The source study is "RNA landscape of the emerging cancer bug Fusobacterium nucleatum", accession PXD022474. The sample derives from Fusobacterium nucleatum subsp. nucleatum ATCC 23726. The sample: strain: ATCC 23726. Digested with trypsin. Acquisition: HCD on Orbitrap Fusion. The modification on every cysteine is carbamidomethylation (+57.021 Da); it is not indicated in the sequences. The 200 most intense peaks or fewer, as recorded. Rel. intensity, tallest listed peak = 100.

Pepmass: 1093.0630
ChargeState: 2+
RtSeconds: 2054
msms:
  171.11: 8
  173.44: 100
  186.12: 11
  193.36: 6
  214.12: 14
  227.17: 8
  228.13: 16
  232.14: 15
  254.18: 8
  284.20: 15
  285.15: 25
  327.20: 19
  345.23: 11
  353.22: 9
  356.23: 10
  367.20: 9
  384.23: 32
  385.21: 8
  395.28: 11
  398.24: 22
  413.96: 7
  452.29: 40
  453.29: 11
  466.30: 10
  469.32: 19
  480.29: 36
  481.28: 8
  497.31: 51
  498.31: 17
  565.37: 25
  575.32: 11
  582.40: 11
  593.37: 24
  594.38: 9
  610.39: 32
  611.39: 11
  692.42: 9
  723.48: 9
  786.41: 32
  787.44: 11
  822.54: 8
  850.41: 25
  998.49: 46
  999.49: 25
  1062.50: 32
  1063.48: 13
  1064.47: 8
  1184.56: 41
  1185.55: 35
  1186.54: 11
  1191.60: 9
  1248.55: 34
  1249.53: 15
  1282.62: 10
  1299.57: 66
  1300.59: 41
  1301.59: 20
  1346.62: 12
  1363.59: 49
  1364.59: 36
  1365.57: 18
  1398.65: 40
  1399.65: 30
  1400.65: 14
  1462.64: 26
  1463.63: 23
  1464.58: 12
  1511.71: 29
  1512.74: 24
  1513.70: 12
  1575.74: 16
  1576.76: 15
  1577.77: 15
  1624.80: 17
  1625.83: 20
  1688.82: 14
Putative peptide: LGLNVLLVN[+0.9840]GEPDQM[+15.9949]TEIGR
Certainty: fairly high
Molecular formula: C93H157N25O33S | Theoretical neutral mass: 2184.1096 Da | Error: +0.8 ppm | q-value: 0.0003 | From protein: N-acetyl sugar amidotransferase (HMPREF0397_1941, D5RFF6) | Neutral mass: 2184.111 Da | Order not shown by the fragments: L1-G2, G10-E11, P12-D13, Q14-M15, T16-E17, G19-R20
Annotated peaks: 171.11: b2 | 232.14: y2 | 284.20: b3 | 285.15: internal GLN | 327.20: internal LNV | 345.23: y3 | 384.23: internal GLNV | 398.24: b4 | 480.29: b5-17 | 497.31: b5 | 498.31: b5+i | 575.32: y5 | 593.37: b6-17 | 594.38: b6-17+i | 610.39: b6 | 723.48: b7 | 786.41: y7-64 | 822.54: b8 | 850.41: y7 | 998.49: y9-64 | 999.49: y9-64+i | 1062.50: y9 | 1184.56: y11-64 | 1248.55: y11 | 1363.59: y12 | 1364.59: y12+i | 1398.65: y13-64 | 1399.65: y13-64+i | 1400.65: y13-64+2i | 1462.64: y13 | 1575.74: y14 | 1688.82: y15